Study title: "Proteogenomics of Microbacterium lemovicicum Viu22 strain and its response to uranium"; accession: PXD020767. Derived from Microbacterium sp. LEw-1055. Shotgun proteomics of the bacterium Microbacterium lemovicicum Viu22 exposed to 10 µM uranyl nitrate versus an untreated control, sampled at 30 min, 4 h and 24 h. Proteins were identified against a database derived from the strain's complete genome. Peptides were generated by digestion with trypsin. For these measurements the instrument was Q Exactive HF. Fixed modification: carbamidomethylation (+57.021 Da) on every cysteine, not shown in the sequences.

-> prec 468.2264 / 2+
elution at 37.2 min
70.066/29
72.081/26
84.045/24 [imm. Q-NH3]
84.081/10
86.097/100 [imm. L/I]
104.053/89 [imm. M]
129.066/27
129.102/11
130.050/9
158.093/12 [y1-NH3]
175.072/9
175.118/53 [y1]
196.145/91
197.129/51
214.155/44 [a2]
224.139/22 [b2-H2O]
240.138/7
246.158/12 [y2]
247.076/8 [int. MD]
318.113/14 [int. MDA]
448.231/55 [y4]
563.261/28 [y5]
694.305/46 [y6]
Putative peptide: QIMDAMAR
How sure: 99%
Calculated mass: 934.4365 Da | Error: +1.9 ppm | Matched intensity: 65% | Backbone bonds with an ion: 5 of 7 | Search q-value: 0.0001 | Residues whose order the peaks leave open: Q1-I2, A5-M6